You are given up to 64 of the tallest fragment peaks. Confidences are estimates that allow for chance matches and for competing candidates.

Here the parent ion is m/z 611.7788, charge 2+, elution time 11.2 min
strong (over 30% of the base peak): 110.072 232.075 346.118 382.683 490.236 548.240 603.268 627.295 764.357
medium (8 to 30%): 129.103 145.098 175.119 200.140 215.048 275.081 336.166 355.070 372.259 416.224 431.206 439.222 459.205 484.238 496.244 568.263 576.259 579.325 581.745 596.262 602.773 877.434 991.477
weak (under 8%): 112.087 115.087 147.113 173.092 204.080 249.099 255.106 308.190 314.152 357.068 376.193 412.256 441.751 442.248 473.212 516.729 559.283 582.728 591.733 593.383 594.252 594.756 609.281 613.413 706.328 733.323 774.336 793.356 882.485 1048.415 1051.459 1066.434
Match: AC[+57.0215]NIHHNNSR - 99%
Elemental formula: C47H75N21O16S; Mass error: +0.7 ppm; Intensity explained: 70%; Bonds covered: 8 of 9; Order not shown by the fragments: N8-S9
Ion assignments: y5 (627.295), y6 (764.357), b2 (232.075), b3 (346.118), y4 (490.236), y6^2+ (382.683), parent-NH3^2+ (603.268), immonium H (110.072), y9^2+ (576.259), y1 (175.119), y8 (991.477), a4 (431.206), a5 (568.263), b5 (596.262), y7 (877.434), y7^2+ (439.222), y8^2+ (496.244), b4 (459.205), parent-H2O^2+ (602.773), internal C[+57.0215]N (275.081), immonium R-NH3 (112.087), y3 (376.193), a2 (204.080), y4-NH3 (473.212), y5^2+ (314.152), b6 (733.323), y5-H2O (609.281)

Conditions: The sample was sourced from Homo sapiens. Sample conditions: material: cell line; strain: A2780. Protease for the digest: trypsin. Fragmentation type: HCD.